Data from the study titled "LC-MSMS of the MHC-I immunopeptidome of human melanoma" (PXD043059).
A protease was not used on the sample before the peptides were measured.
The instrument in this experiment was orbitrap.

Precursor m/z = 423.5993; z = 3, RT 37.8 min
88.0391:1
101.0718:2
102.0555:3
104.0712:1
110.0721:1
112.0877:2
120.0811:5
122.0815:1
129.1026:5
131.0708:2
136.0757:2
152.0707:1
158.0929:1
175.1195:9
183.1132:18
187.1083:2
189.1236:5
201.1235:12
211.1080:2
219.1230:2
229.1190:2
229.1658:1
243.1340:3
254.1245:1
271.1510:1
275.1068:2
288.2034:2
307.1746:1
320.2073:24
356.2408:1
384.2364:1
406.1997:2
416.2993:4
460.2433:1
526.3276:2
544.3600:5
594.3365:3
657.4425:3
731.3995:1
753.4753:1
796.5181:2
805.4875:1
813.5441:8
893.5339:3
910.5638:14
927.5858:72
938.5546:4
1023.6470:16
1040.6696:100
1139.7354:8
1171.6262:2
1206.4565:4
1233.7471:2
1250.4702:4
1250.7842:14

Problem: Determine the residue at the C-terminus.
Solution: R = arginine.

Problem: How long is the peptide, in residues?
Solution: It has 10 residues.

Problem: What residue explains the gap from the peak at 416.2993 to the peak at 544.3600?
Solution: The residue matching the gap of 128.0607 is glutamine (Q), residue mass 128.0586.

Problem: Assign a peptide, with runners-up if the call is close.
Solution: {"EVINRIQKLR": "firm, 99%"}

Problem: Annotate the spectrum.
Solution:
mz,ion
101.07,Imm-Q
102.06,a1
112.09,Imm-R-NH3
158.09,y1-NH3
175.12,y1
201.12,a2
211.11,b2-H2O
229.12,b2
271.15,internal NR
288.20,y2
384.24,internal INR
416.30,y3
544.36,y4
594.34,b5-H2O
657.44,y5
796.52,y6-NH3
813.54,y6
910.56,y7-NH3
927.59,y7
1023.65,y8-NH3
1040.67,y8
1139.74,y9